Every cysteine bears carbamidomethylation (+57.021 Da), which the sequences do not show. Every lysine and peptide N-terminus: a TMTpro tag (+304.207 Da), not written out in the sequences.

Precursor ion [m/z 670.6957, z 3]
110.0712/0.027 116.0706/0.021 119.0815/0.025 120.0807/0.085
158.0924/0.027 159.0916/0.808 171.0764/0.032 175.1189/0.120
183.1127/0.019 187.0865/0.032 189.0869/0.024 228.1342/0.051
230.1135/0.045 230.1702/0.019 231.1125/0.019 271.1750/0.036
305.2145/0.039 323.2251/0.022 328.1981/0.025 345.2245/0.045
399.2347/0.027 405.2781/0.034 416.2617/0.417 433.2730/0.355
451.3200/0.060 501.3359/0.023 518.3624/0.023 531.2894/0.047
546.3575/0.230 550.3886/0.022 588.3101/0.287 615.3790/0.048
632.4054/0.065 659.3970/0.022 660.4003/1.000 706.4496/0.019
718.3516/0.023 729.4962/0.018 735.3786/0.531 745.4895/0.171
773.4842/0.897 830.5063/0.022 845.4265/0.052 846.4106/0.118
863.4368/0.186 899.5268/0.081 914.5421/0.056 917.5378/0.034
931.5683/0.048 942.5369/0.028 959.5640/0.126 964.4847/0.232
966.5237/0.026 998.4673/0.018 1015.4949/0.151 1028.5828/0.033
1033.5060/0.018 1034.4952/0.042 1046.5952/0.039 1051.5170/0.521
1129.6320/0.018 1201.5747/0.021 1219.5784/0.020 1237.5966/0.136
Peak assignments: 175.1189: y1+ +R | 345.2245: y3+ +GL | 416.2617: y4+ +A | 531.2894: y5+ +D | 588.3101: y6+ +G | 735.3786: y7+ +F | 863.4368: y8+ +Q | 964.4847: y9+ +T | 1051.5170: y10+ +S | 1237.5966: y11+ +W | 433.2730: b1+ +Q | 546.3575: b2+ +L | 660.4003: b3+ +N | 773.4842: b4+ +L | 959.5640: b5+ +W | 1046.5952: b6+ +S | 158.0924: y1-NH3+ | 271.1750: y2-NH3+ | 328.1981: y3-NH3+ | 399.2347: y4-NH3+ | 718.3516: y7-NH3+ | 845.4265: y8-H2O+ | 846.4106: y8-NH3+ | 1033.5060: y10-H2O+ | 1034.4952: y10-NH3+ | 1219.5784: y11-H2O+ | 942.5369: b5-NH3+ | 1028.5828: b6-H2O+ | 1129.6320: b7-H2O+ | 405.2781: a1+ | 518.3624: a2+ | 632.4054: a3+ | 745.4895: a4+ | 931.5683: a5+ | 171.0764: internal-ST-H2O | 189.0869: internal-ST | 228.1342: internal-LN | 230.1135: internal-TQ | 120.0807: immonium F | 159.0916: immonium W | 305.2145: tag ion
Matches:
#1 QLNLWSTQFGDAGLR (near certain, 99%)
Mods: only the fixed ones | Mass error: -0.1 ppm | Matched intensity: 90% | Backbone bonds with an ion: 13 of 14 | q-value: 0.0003 | From protein: C-Maf-inducing protein (Cmip, A0A0G2JYB9) | Protein's organism: Rattus norvegicus | Observed mass: 2009.065 Da

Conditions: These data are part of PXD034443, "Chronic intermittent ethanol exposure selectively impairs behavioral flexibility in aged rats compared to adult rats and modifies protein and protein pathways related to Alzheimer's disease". Sample origin: Rattus norvegicus. The sample: material: hippocampus; time: aged (70 weeks old at start); tmt mix: ethanol gavage and water gavage rats; fraction: 13. Enzyme: trypsin. Run on Q Exactive HF.